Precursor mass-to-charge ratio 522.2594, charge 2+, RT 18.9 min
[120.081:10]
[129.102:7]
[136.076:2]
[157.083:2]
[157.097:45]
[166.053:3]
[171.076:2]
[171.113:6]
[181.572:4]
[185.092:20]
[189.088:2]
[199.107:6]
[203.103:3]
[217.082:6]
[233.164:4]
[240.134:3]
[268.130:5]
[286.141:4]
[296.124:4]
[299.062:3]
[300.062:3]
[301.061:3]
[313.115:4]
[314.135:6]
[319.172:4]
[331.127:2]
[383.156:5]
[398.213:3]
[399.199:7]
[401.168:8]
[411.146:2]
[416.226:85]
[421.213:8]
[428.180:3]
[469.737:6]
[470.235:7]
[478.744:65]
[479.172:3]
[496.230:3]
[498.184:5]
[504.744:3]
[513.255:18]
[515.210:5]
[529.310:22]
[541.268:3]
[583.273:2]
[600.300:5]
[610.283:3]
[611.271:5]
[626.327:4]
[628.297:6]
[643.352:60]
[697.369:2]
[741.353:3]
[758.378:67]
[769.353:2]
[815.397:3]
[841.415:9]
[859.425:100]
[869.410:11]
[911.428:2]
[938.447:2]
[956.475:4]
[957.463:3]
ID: SPTDNLPRGS 0.99
Chemical formula: C42H70N14O17 | Calculated mass: 1042.5043 Da | Precursor mass error: -0.1 ppm | Matched intensity: 87% | Cleavages seen: 8 of 9 | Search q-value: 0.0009 | From protein: 2',3'-cyclic-nucleotide 3'-phosphodiesterase (CNP, P09543) | Taxon: Homo sapiens | Residues the ladder does not order: R8-G9
Ions assigned: y(3) (319.17) | y(4) (416.23) | y(5) (529.31) | y(6) (643.35) | y(7) (758.38) | y(8) (859.43) | y(9) (956.48) | y(9)^2 (478.74) | b(2) (185.09) | b(3) (286.14) | b(4) (401.17) | b(5) (515.21) | b(6) (628.30) | b(9)^2 (469.74) | y(4)-18 (398.21) | y(4)-17 (399.20) | y(6)-17 (626.33) | y(7)-17 (741.35) | y(8)-18 (841.42) | y(8)-18^2 (421.21) | y(9)-17^2 (470.24) | b(3)-18 (268.13) | b(4)-18 (383.16) | b(5)-17 (498.18) | b(6)-18 (610.28) | b(6)-17 (611.27) | a(2) (157.10) | a(6) (600.30) | parent-18^2 (513.26) | PT-28 internal (171.11) | TD-28 internal (189.09) | PT internal (199.11) | TD internal (217.08) | PTD-18 internal (296.12) | TDN-18 internal (313.12) | PTD internal (314.14) | TDN internal (331.13) | PTDN internal (428.18)

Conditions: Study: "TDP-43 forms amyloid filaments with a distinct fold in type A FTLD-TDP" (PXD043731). The sample is from Homo sapiens. Cleaved with chymotrypsin. Which instrument and fragmentation? Orbitrap Eclipse and HCD.